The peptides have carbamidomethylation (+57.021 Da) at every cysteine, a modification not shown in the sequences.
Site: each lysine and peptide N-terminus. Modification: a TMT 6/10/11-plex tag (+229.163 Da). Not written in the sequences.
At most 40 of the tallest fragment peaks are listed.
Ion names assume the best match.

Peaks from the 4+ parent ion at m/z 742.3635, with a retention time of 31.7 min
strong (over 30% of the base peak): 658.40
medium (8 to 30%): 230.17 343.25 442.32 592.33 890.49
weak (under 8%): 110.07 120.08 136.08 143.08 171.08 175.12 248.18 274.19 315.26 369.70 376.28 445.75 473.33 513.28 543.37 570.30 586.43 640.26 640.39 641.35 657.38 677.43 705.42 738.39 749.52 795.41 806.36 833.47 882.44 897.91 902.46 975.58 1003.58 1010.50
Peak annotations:
| m/z | ion |
|---|---|
| 175.12 | y1 +R |
| 513.28 | y5 |
| 570.30 | y6 +G |
| 738.39 | y8 +PA |
| 369.70 | y8++ |
| 795.41 | y9 +G |
| 882.44 | y10 +S |
| 1010.50 | y12 +GA |
| 592.33 | b4 |
| 705.42 | b5 +L |
| 833.47 | b6 +Q |
| 890.49 | b7 +G |
| 1003.58 | b8 +L |
| 975.58 | a8 |
| 120.08 | immonium F |
| 230.17 | cleaved tag |
Top candidate: GFTGLQGLP(ox)GP(ox)P(ox)GP(ox)SGDQGASGPAGPSGPR
ID confidence: 0.35
Precursor neutral mass: 2965.425 Da

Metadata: The sample analysed here came from Homo sapiens. Conditions of this sample: material: vitreous humor. Proteolysis: trypsin. Acquisition details: instrument Orbitrap Exploris 480, fragmentation HCD.